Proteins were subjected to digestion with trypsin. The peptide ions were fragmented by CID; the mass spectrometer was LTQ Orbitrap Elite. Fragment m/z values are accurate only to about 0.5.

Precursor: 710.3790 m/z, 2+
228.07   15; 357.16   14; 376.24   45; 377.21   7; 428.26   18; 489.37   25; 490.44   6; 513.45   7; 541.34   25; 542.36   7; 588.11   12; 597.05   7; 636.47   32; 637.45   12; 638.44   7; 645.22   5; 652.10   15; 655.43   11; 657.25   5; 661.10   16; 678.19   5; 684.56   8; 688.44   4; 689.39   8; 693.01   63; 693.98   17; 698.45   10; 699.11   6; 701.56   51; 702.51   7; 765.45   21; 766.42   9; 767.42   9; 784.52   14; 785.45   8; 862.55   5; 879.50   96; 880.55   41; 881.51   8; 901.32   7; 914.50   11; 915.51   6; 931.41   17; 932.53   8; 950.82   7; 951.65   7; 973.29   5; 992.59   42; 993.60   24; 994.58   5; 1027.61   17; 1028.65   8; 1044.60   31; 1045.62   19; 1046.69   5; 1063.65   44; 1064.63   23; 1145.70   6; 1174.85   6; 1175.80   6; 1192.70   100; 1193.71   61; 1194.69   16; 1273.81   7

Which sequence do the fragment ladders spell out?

The precursor has m/z 710.3790 and charge 2+, which gives a neutral mass of 1418.743 Da.

Reading from the C-terminal end, the y series starts at water plus a proton (19.018):
y(n) 376.24: +357.22 = an open gap
y(n) 489.37: +113.13 = L/I
y(n) 636.47: +147.10 = F
y(n) 765.45: +128.98 = E
y(n) 879.50: +114.05 = N
y(n) 992.59: +113.09 = L/I
y(n) 1063.65: +71.06 = A
y(n) 1192.70: +129.05 = E
Between the last y ion and the whole peptide (MH+): 227.05 = a mass that would fit A + R, or K/Q + V, or L/I + N

b ions in order from the N-terminus, measured from a proton (1.007):
b2 228.07: +227.06 = a mass that would fit A + R, or K/Q + V, or L/I + N
b3 357.16: +129.09 = E
b4 428.26: +71.10 = A
b5 541.34: +113.08 = L/I
b6 655.43: +114.09 = N
b7 784.52: +129.09 = E
b8 931.41: +146.89 = F
b9 1044.60: +113.19 = L/I
b10 1145.70: +101.10 = T
b11 1273.81: +128.11 = K/Q
Interval from the last b ion to the full peptide (MH+ less H2O): 127.93 = K/Q

These singly charged ions give only part of the sequence: [227.06 Da]EALNEFLT(K/Q)(K/Q). Each L may be isoleucine.

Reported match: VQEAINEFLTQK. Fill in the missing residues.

227.06: VQ, 227.127 by calculation
The whole peptide comes to 1418.741 Da, against 1418.743 measured.

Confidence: 99%
Peak annotations: 1192.70: y10+; 879.50: y7+; 1193.71: y10+ M+1; 701.56: parent-H2O++; 376.24: y3+; 1063.65: y9+; 992.59: y8+; 880.55: y7+ M+1; 636.47: y5+; 1044.60: b9+; 489.37: y4+; 541.34: b5+; 993.60: y8+ M+1; 1064.63: y9+ M+1; 765.45: y6+; 428.26: b4+; 931.41: b8+; 1027.61: b9-NH3+; 661.10: y11++; 652.10: y11-H2O++; 228.07: b2+; 357.16: b3+; 784.52: b7+; 637.45: y5+ M+1; 914.50: b8-NH3+; 655.43: b6+; 767.42: b7-NH3+; 932.53: b8+ M+1; 1028.65: b9-NH3+ M+1; 785.45: b7+ M+1; 542.36: b5+ M+1; 377.21: y3+ M+1; 513.45: a5+; 1273.81: b11+; 597.05: y10++; 915.51: b8-NH3+ M+1; 1145.70: b10+; 490.44: y4+ M+1; 862.55: y7-NH3+